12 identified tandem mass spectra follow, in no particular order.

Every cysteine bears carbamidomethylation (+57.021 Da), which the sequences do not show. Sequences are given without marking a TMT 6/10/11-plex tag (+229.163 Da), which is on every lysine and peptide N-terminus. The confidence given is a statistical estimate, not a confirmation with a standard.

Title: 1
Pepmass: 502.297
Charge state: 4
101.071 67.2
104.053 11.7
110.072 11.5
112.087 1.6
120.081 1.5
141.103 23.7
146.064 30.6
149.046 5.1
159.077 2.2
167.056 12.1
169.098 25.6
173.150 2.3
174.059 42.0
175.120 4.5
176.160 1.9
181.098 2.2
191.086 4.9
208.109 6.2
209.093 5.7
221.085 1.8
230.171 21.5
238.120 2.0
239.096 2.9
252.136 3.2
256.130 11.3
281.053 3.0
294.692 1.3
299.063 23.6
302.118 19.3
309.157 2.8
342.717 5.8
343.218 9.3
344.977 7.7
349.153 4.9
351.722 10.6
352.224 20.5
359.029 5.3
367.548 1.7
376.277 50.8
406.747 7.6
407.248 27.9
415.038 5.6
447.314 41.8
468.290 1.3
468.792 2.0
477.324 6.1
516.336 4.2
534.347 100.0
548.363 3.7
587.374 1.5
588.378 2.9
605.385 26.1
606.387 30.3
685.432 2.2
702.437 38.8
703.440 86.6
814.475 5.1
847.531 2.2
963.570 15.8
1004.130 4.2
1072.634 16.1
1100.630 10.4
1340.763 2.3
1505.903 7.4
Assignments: 376.28 y(1) +K, 477.32 y(2) +T, 548.36 y(3) +A, 963.57 b(5), 1100.63 b(6) +H, 367.55 b(6)(3+), 1072.63 a(6), 110.07 imm H, 120.08 imm F, 230.17 tag ion
Sequence: FDGKGHVGTTATK [good]
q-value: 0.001

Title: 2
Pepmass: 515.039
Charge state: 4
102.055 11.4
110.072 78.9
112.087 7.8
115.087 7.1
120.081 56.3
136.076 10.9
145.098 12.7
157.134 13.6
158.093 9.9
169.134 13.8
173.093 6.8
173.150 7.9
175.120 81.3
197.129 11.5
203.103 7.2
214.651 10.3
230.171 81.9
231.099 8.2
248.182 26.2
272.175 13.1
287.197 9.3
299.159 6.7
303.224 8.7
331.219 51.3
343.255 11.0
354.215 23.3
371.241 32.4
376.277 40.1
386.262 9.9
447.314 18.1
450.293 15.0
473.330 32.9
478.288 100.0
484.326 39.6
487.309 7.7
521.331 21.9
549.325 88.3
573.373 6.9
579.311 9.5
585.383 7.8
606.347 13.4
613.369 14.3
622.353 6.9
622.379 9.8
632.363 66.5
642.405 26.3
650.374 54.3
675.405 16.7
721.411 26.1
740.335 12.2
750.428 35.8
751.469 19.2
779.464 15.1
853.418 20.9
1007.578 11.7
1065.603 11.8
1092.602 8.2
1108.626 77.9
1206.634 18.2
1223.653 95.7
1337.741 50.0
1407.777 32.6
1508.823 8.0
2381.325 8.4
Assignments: 175.12 y(1) +R, 371.24 y(3) +PV, 484.33 y(4) +L, 613.37 y(5) +E, 750.43 y(6) +H, 1007.58 y(8) +TR, 1108.63 y(9) +T, 1223.65 y(10) +D, 1407.78 y(12) +AL, 1508.82 y(13) +T, 331.22 b(1) +T, 478.29 b(2) +F, 549.33 b(3) +A, 650.37 b(4) +T, 721.41 b(5) +A, 158.09 y(1)-NH3, 354.22 y(3)-NH3, 1206.63 y(10)-NH3, 632.36 b(4)-H2O, 303.22 a(1), 450.29 a(2), 521.33 a(3), 622.38 a(4), 145.10 internal AT-CO, 169.13 internal PV-CO, 173.09 internal AT, 197.13 internal PV, 203.10 internal TT, 102.06 imm E, 110.07 imm H, 112.09 imm R-NH3, 120.08 imm F, 230.17 tag ion
Sequence: TFATALDTTRHELPVR [firm]
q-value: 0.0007

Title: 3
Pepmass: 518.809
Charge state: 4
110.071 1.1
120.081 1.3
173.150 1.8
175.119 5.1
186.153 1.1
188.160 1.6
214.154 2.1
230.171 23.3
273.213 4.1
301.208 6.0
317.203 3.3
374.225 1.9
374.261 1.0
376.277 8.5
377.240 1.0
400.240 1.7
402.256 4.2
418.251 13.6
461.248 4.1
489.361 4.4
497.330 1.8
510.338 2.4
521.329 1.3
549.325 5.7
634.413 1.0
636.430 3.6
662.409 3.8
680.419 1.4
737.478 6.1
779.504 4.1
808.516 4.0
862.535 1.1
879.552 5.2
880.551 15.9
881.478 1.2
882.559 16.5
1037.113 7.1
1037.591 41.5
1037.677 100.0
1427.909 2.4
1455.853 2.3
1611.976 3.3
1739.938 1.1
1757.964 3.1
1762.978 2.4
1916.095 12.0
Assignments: 175.12 y(1) +R, 461.25 y(4) +SAQ, 377.24 b(1) +F, 1611.98 b(7), 120.08 imm F, 230.17 tag ion
Sequence: FLEKYKDSAQR [good]
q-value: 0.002

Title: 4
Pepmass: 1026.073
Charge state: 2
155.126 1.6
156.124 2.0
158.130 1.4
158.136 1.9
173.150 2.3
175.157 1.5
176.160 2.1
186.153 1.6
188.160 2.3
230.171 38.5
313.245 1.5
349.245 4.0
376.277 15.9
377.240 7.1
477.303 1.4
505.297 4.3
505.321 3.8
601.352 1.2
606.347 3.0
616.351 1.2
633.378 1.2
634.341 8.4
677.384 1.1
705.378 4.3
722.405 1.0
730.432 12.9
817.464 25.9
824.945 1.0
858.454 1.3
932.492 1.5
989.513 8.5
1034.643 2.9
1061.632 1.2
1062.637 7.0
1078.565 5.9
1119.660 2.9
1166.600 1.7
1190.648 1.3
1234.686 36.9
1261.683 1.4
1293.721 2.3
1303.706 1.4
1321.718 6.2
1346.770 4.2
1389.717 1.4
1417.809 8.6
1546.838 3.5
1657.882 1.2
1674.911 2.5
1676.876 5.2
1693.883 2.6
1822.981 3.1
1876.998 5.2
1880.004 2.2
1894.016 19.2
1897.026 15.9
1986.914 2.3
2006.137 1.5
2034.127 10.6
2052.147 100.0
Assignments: 376.28 y(1) +K, 505.32 y(2) +E, 633.38 y(3) +Q, 730.43 y(4) +P, 817.46 y(5) +S, 932.49 y(6) +D, 989.51 y(7) +G, 1346.77 y(8) +K, 1417.81 y(9) +A, 1674.91 y(11) +QE, 377.24 b(1) +F, 505.30 b(2) +Q, 634.34 b(3) +E, 705.38 b(4) +A, 1062.64 b(5) +K, 1119.66 b(6) +G, 1234.69 b(7) +D, 1321.72 b(8) +S, 1546.84 b(10) +PQ, 616.35 y(3)-NH3, 1303.71 b(8)-H2O, 349.25 a(1), 477.30 a(2), 606.35 a(3), 677.38 a(4), 1034.64 a(5), 1293.72 a(8), 601.35 internal AKGD, 230.17 tag ion
Sequence: FQEAKGDSPQEK [firm]
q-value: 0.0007

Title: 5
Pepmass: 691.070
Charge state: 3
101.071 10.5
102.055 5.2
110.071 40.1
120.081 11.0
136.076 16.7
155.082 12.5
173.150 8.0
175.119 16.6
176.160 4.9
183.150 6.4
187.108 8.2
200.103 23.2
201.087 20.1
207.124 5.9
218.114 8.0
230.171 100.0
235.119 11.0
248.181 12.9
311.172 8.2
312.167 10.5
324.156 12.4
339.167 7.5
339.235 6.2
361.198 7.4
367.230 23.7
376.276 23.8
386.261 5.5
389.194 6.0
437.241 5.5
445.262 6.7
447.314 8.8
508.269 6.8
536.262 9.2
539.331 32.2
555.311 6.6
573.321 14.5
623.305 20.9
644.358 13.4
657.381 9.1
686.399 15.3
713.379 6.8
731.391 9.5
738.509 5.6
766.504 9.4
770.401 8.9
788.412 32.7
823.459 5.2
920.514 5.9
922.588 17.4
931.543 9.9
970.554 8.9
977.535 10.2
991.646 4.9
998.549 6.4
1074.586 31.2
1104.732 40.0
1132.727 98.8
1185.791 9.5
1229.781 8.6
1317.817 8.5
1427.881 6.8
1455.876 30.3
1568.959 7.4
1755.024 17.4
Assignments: 218.11 y(2) +QA, 367.23 b(1) +H, 922.59 b(4) +PKT, 1132.73 b(6) +PL, 1229.78 b(7) +P, 1455.88 b(9) +PE, 1568.96 b(10) +L, 1755.02 b(12) +AD, 200.10 y(2)-H2O, 201.09 y(2)-NH3, 339.24 a(1), 1104.73 a(6), 1427.88 a(9), 324.16 internal PPE, 437.24 internal LPPE, 623.31 internal PPELAD, 766.50 internal PKTPL, 101.07 imm Q, 102.06 imm E, 110.07 imm H, 230.17 tag ion
Sequence: HPKTPLPPELADVQA [firm]
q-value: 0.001

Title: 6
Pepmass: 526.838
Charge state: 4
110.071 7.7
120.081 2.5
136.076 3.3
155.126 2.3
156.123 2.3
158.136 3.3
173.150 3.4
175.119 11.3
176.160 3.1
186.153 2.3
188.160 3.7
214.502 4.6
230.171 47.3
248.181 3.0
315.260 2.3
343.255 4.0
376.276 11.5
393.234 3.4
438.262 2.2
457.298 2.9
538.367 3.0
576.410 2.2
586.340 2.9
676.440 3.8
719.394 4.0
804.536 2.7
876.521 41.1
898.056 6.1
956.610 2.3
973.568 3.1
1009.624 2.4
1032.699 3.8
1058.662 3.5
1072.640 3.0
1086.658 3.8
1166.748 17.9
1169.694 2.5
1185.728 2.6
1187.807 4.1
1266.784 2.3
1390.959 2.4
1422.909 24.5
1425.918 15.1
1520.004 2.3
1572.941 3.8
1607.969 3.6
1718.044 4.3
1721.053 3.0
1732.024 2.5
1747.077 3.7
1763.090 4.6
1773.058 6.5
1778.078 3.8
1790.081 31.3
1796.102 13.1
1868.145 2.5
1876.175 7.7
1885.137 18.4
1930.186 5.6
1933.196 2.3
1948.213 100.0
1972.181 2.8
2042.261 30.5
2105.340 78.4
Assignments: 376.28 y(1) +K, 1032.70 y(4) +LWK, 343.26 b(1) +L, 457.30 b(2) +N, 586.34 b(3) +E, 1072.64 b(5) +EK, 1185.73 b(6) +L, 315.26 a(1), 230.17 tag ion
Sequence: LNEEKLWKK [good]
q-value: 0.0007

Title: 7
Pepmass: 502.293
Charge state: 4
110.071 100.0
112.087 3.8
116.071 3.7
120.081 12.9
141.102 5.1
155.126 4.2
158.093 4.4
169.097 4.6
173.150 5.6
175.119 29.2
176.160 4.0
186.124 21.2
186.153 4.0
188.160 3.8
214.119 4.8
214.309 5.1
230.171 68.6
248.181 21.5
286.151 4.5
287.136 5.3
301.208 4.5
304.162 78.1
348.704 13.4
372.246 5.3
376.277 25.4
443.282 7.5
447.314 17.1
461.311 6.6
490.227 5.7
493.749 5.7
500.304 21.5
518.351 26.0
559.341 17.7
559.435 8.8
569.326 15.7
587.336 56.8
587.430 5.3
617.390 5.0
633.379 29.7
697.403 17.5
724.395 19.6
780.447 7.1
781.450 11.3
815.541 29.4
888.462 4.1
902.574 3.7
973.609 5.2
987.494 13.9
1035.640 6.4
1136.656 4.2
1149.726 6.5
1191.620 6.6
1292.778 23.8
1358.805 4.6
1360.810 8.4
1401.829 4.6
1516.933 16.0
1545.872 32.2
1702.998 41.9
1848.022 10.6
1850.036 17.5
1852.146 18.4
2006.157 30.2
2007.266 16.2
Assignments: 175.12 y(1) +R, 304.16 y(2) +E, 490.23 y(4) +AD, 1191.62 y(9), 587.43 b(1) +K, 815.54 b(3) +LD, 902.57 b(4) +S, 973.61 b(5) +A, 1516.93 b(8) +AKD, 1703.00 b(10) +AD, 158.09 y(1)-NH3, 286.15 y(2)-H2O, 287.14 y(2)-NH3, 559.44 a(1), 2006.16 precursor, 112.09 imm R-NH3, 230.17 tag ion
Sequence: KLDSAAKDADER [firm]
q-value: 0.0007

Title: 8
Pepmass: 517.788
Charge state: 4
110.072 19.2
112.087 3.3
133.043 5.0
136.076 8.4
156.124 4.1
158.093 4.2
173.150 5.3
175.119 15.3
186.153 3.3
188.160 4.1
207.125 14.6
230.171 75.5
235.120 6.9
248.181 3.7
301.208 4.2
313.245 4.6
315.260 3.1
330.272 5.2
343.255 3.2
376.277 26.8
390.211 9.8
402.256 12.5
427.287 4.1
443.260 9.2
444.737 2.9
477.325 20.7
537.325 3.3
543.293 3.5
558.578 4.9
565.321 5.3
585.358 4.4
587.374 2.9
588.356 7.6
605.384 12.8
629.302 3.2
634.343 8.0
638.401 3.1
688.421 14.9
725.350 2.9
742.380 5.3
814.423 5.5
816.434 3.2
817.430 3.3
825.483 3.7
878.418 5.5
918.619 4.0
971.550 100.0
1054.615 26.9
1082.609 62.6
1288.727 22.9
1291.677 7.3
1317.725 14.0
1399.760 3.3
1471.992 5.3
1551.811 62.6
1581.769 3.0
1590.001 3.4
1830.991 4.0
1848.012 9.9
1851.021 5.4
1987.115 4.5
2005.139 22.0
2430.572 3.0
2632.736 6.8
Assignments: 376.28 y(1) +K, 477.33 y(2) +T, 605.38 y(3) +Q, 301.21 b(1) +A, 402.26 b(2) +T, 565.32 b(3) +Y, 725.35 b(4) +C, 1082.61 b(5) +K, 587.37 y(3)-H2O, 588.36 y(3)-NH3, 688.42 y(4)-CH4SO, 825.48 y(5)-CH4SO, 1399.76 b(8)-CH4SO, 537.33 a(3), 1054.62 a(5), 110.07 imm H, 133.04 imm C(cam), 136.08 imm Y, 230.17 tag ion
Sequence: ATYCKPHM[+15.9949]QTK [firm]
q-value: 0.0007

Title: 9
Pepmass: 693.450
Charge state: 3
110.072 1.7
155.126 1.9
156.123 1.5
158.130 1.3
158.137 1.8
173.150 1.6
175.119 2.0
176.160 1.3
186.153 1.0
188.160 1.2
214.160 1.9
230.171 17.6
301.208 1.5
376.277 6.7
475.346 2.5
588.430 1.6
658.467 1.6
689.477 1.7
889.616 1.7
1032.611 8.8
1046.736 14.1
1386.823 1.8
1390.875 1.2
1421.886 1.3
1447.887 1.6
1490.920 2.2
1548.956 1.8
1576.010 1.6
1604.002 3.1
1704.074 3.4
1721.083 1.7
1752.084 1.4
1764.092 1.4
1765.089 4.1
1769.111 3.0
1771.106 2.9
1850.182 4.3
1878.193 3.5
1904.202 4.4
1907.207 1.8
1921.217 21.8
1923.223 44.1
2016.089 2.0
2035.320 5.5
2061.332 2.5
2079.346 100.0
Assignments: 376.28 y(1) +K, 475.35 y(2) +V, 588.43 y(3) +L, 689.48 y(4) +T, 1046.74 y(5) +K, 301.21 b(1) +A, 658.47 b(2) +K, 1032.61 b(6), 1490.92 b(8) +KT, 1604.00 b(9) +L, 1576.01 a(9), 230.17 tag ion
Sequence: AKTGTDKTLVK [good]
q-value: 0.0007

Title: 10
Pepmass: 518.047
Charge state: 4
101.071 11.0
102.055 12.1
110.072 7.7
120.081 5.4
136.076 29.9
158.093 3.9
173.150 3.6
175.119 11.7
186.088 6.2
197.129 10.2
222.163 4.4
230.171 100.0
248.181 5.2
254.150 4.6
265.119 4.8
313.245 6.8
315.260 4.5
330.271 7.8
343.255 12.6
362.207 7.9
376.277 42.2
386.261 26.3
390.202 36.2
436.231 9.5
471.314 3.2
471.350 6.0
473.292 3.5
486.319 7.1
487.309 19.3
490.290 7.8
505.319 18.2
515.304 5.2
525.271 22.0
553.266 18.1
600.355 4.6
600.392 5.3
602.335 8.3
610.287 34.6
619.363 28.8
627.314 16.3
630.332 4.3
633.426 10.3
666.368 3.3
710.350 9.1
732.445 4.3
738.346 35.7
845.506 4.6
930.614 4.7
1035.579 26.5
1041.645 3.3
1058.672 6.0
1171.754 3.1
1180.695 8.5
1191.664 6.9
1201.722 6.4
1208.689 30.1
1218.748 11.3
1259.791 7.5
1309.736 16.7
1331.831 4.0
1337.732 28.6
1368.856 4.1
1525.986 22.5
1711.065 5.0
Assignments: 376.28 y(1) +K, 505.32 y(2) +E, 619.36 y(3) +N, 732.45 y(4) +L, 1218.75 y(6) +KE, 1331.83 y(7) +I, 390.20 b(1) +C, 553.27 b(2) +Y, 610.29 b(3) +G, 738.35 b(4) +Q, 1208.69 b(6) +IK, 1337.73 b(7) +E, 487.31 y(2)-H2O, 602.34 y(3)-NH3, 1201.72 y(6)-NH3, 1191.66 b(6)-NH3, 362.21 a(1), 525.27 a(2), 710.35 a(4), 1180.70 a(6), 1309.74 a(7), 158.09 internal GQ-CO, 186.09 internal GQ, 471.35 internal IK, 600.39 internal IKE, 101.07 imm Q, 102.06 imm E, 136.08 imm Y, 230.17 tag ion
Sequence: CYGQIKELNEK [firm]
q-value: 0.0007

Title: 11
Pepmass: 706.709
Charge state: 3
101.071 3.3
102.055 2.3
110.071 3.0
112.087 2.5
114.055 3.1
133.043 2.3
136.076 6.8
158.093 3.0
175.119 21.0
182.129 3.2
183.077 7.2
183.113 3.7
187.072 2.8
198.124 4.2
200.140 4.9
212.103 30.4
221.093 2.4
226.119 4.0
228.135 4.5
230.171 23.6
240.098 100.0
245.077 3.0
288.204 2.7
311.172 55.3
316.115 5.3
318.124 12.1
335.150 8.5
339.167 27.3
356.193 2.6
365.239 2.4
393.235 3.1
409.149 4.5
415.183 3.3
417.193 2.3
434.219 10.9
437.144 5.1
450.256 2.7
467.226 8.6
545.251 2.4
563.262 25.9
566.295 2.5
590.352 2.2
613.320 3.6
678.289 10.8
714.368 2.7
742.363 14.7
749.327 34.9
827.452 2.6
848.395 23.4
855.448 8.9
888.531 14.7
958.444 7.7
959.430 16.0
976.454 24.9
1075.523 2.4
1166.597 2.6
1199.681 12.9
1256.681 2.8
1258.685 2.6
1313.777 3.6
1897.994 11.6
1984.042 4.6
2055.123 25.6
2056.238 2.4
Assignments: 175.12 y(1) +R, 393.24 b(1) +Y, 450.26 b(2) +G, 613.32 b(3) +Y, 742.36 b(4) +E, 855.45 b(5) +I, 1166.60 b(8) +PVD, 158.09 y(1)-NH3, 888.53 y(5)-CH4SO, 1199.68 y(8)-CH4SO, 365.24 a(1), 714.37 a(4), 827.45 a(5), 102.06 imm E, 112.09 imm R-NH3, 133.04 imm C(cam), 136.08 imm Y, 230.17 tag ion
Sequence: YGYEIPVDM[+15.9949]LCKR [good]
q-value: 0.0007

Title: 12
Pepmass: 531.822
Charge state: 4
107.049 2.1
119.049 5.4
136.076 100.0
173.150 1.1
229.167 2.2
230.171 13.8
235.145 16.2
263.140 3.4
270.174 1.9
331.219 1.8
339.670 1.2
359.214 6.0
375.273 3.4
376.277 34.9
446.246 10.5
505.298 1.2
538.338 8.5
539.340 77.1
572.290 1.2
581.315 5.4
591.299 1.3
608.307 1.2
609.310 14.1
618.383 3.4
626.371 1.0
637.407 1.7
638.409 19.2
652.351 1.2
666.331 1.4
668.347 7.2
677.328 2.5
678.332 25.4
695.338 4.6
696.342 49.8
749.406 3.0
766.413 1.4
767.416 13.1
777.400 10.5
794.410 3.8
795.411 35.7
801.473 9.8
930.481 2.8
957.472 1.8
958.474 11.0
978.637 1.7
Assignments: 376.28 y(1) +K, 978.64 y(5), 626.37 y(8)(2+) +GSE, 505.30 b(3) +GFA, 618.38 b(4) +L, 230.17 tag ion
Sequence: GFALVGVGSEASSKK [good]
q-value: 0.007

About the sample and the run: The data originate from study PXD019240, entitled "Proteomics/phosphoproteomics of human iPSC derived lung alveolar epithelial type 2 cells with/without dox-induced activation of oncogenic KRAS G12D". The biological source of the sample is Homo sapiens. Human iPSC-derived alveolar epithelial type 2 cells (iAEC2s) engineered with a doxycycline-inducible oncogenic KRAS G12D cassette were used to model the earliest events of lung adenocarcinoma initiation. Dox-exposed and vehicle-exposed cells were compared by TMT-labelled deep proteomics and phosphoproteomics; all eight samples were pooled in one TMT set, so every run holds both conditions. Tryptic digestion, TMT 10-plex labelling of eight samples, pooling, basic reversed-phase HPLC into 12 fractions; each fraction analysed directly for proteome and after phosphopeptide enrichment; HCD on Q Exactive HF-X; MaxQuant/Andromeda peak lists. The sample was digested using trypsin. The instrument in this experiment was Q Exactive HF-X. Fragments with a clear isotope pattern were recalculated as singly charged ions.